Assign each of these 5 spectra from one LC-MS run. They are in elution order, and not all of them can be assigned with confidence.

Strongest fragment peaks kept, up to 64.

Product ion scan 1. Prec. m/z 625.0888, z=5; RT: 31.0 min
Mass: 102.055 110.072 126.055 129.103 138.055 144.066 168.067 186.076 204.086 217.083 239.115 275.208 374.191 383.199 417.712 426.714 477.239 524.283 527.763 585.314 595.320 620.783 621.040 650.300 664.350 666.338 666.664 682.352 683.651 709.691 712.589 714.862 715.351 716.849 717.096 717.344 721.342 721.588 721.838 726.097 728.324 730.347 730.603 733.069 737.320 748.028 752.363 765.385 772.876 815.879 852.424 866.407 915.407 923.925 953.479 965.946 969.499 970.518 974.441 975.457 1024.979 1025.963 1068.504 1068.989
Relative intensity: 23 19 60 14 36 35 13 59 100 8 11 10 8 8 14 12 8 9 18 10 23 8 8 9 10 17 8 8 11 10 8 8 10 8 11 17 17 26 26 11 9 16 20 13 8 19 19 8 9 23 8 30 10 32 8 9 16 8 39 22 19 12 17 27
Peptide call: HTTIAASTSTTDTSDANHHPTTEHEKK with O-linked sugar of composition HexNAc1 (+203.079 Da); the site is not settled
Reliability: 0.90
Fragment assignments: 204.086 ox HexNAc | 186.076 ox HexNAc-H2O | 974.441 y17++ | 138.055 ox HexNAc fragment | 144.066 ox HexNAc fragment | 923.925 y16++ | 866.407 y15++ | 815.879 y14++ | 595.320 b6 | 102.055 imm(E) | 730.603 Y0++++ isotope | 1024.979 y18++ | 110.072 imm(H) | 527.763 b11-H2O++ | 1068.504 y19++ | 969.499 y8 | 730.347 Y0++++ | 129.103 y1-H2O | 168.067 ox HexNAc-2H2O | 426.714 b9-H2O++ | 239.115 b2 | 683.651 y18+++ | 915.407 y16-NH3++ | 275.208 y2 | 664.350 b7-H2O | 524.283 b5 | 965.946 y17-NH3++ | 682.352 b7 | 383.199 b8-H2O++ | 477.239 b10-H2O++ | 765.385 b8-H2O | 217.083 TD internal | 852.424 b9-H2O | 953.479 b10-H2O | 714.862 y12++

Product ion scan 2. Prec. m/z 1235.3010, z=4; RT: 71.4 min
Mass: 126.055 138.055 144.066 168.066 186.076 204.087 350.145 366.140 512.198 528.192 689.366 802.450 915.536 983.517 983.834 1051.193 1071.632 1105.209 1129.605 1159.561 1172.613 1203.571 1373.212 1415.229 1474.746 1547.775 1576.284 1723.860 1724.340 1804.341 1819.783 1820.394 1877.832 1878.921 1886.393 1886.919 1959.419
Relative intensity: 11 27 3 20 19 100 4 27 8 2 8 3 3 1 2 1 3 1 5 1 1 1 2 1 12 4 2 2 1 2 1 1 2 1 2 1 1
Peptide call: unknown

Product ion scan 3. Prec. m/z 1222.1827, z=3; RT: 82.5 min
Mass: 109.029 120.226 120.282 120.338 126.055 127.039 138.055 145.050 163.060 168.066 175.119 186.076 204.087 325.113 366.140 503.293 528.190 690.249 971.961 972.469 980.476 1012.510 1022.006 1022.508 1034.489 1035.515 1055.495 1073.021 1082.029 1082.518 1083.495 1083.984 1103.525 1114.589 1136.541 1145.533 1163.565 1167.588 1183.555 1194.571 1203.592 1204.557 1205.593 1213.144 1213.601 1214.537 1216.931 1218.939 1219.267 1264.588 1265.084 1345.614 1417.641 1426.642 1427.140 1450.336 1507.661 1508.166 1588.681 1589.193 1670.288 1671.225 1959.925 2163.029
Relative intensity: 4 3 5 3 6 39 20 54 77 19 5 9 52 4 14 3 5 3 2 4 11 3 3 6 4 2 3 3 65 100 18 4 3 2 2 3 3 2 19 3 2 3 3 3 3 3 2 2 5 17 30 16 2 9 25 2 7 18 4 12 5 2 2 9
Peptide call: no peptide assigned

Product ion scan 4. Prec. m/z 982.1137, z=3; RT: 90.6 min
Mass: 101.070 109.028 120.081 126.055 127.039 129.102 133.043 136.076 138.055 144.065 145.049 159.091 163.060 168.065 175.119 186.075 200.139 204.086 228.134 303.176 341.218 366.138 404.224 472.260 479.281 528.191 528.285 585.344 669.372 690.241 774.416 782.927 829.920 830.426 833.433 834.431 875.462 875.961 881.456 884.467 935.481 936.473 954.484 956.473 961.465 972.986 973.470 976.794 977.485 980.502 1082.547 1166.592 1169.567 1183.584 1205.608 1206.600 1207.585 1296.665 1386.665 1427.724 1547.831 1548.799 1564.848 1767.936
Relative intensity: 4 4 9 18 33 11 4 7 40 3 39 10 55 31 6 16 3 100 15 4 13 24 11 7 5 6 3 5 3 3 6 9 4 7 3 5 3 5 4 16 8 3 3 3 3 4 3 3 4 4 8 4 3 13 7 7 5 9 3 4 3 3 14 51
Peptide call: LNLMLTFTN[Glycan:HexNAc2Hex6]ITQR selected as M+1
Reliability: 0.90
Mods: an N-glycan of composition HexNAc2Hex6 on N9
Fragment assignments: 204.086 ox HexNAc | 1767.936 Y1 | 138.055 ox HexNAc fragment | 168.065 ox HexNAc-2H2O | 366.138 ox HexHexNAc | 186.075 ox HexNAc-H2O | 884.467 Y1++ | 228.134 b2 | 1564.848 Y0 | 341.218 b3 | 404.224 y3 | 120.081 imm(F) | 782.927 Y0++ | 472.260 b4 | 175.119 y1 | 528.191 ox Hex2HexNAc | 585.344 b5 | 101.070 imm(Q) | 980.502 y8 | 303.176 y2 | 669.372 y11++ | 144.065 ox HexNAc fragment | 200.139 a2

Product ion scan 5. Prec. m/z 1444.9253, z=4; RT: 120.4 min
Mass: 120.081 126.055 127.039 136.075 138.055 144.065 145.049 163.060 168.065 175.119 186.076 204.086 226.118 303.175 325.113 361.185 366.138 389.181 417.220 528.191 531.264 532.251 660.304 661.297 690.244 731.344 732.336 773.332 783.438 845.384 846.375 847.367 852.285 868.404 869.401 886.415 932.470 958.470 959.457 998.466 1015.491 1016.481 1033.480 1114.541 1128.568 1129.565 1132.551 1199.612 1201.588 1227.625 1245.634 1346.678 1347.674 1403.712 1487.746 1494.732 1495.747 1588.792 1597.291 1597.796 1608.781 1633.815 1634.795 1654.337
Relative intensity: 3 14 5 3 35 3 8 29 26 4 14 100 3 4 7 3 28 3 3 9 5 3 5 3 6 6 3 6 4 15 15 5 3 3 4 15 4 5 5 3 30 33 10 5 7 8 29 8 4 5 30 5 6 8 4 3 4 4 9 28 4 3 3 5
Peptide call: no confident match

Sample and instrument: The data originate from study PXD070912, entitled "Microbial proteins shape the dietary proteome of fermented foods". The sample: material: tempeh; extract: SDS lysate, S-Trap tryptic peptides. The enzyme used for digestion was trypsin. Instrument: Orbitrap Exploris 480 (fragmentation by HCD).